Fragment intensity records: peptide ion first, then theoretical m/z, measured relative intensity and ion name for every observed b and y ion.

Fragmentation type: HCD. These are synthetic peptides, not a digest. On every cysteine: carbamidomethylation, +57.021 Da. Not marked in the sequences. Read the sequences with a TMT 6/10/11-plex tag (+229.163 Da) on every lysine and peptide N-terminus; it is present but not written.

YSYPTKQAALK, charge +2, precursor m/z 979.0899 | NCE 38
376.276 81 y1+
393.234 65 b1+
480.266 100 b2+
489.360 37 y2+
558.879 9 y6++
560.397 33 y3+
599.847 5 b6++
609.403 4 y7++
631.434 32 y4+
643.329 62 b3+
657.929 53 y8++
663.877 12 b7++
699.395 15 b8++
734.914 19 b9++
739.461 19 y9++
740.382 2 b4+
759.493 25 y5+
782.977 14 y10++
791.456 7 b10++
841.429 10 b5+
1116.750 10 y6+
1198.687 14 b6+
1217.798 6 y7+
1314.851 44 y8+
1326.746 16 b7+
1397.783 15 b8+
1468.820 11 b9+
1477.914 6 y9+
1564.946 10 y10+
1581.904 6 b10+

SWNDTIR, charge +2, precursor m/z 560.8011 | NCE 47
175.119 100 y1+
288.203 12 y2+
317.202 28 b1+
389.251 37 y3+
503.282 8 b2+
504.278 4 y4+
617.324 11 b3+
618.321 5 y5+
732.351 32 b4+
804.400 2 y6+
833.399 4 b5+

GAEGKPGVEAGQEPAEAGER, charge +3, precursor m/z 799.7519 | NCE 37
175.119 62 y1+
287.192 13 b1+
304.162 3 y2+
358.229 15 b2+
361.183 10 y3+
365.180 4 y7++
432.220 71 y4+
451.279 79 b5++
487.271 32 b3+
499.805 4 b6++
528.316 33 b7++
544.293 10 b4+
577.850 40 b8++
622.281 1 y12++
632.300 5 y6+
642.372 75 b9++
677.890 31 b10++
706.401 23 b11++
729.353 100 y7+
748.852 5 y15++
770.430 45 b12++
834.951 78 b13++
858.395 14 y8+
883.478 6 b14++
901.551 16 b5+
918.996 12 b15++
927.481 4 y16++
955.992 13 y17++
983.518 14 b16++
986.454 5 y9+
1019.036 4 b17++
1020.513 5 y18++
1043.475 24 y10+
1047.547 2 b18++
1055.625 2 b7+
1056.032 4 y19++
1112.068 17 b19++
1114.512 31 y11+
1154.693 2 b8+
1243.555 18 y12+
1283.736 2 b9+
1342.623 3 y13+
1354.773 2 b10+
1399.645 4 y14+
1411.795 1 b11+
1496.698 41 y15+
1539.853 1 b12+
1668.896 2 b13+

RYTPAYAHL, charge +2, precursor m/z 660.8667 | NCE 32
269.161 89 y2+
340.198 19 y3+
386.271 7 b1+
409.740 5 b5++
491.271 31 b6++
503.261 5 y4+
526.790 77 b7++
549.335 2 b2+
595.319 85 b8++
650.382 8 b3+
671.351 7 y6+
818.472 10 b5+
981.536 30 b6+
1052.573 100 b7+

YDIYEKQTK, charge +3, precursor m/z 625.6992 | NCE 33
376.276 32 y1+
393.234 19 b1+
477.323 22 y2+
481.824 56 y4++
508.260 85 b2+
546.345 10 y5++
605.382 25 y3+
621.345 21 b3+
627.877 39 y6++
635.858 27 b6++
684.419 100 y7++
699.887 17 b7++
741.932 47 y8++
750.411 11 b8++
784.408 10 b4+
913.450 16 b5+

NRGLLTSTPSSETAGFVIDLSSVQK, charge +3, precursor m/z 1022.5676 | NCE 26
376.276 11 y1+
504.334 26 y2+
536.819 3 b8++
603.403 12 y3+
690.435 21 y4+
736.899 11 b12++
777.467 39 y5+
783.504 2 b5+
787.423 14 b13++
822.941 27 b14++
851.452 28 b15++
890.551 23 y6+
924.986 55 b16++
974.521 100 b17++
997.536 13 y17++
1005.578 44 y7+
1031.062 58 b18++
1072.631 9 b8+
1088.576 75 b19++
1118.662 45 y8+
1145.118 42 b20++
1188.634 31 b21++
1217.730 20 y9+
1232.150 13 b22++
1281.684 17 b23++
1345.714 14 b24++
1364.799 9 y10+
1421.820 16 y11+
1492.857 4 y12+
1593.905 4 y13+